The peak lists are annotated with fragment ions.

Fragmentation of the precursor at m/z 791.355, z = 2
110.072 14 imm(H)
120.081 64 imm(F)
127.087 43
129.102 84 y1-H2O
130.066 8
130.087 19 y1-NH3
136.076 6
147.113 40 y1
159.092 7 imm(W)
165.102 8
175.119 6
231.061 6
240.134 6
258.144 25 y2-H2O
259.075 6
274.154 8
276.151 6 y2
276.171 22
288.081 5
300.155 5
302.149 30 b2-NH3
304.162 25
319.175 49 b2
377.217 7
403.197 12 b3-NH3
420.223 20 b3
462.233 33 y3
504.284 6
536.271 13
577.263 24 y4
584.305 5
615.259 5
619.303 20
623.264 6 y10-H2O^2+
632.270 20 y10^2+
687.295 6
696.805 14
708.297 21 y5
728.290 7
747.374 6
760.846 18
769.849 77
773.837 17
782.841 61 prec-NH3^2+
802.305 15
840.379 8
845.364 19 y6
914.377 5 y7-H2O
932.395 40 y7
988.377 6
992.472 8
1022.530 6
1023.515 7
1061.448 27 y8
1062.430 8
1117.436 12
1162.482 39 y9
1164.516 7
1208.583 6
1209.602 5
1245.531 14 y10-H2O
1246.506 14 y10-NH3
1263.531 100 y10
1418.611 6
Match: (+43.01)-FKTTESHMDWEK
Estimated probability: 98%
Modifications: carbamylation on the N-terminus | Formula: C69H100N18O23S | Theoretical neutral mass: 1580.6929 Da | Explained intensity: 64% | From protein: Nucleolar transcription factor 1 (UBTF, P17480) | Residues: 46-57 | Species: Homo sapiens | Residues the ladder does not order: F1-K2

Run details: The sample was taken from Homo sapiens. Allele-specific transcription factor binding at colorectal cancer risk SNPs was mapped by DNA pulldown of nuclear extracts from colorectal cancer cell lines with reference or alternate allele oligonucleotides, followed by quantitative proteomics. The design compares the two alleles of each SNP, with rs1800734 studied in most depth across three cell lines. Recorded for this sample: strain: LoVo. Digestion was done with trypsin. The method of fragmentation was HCD.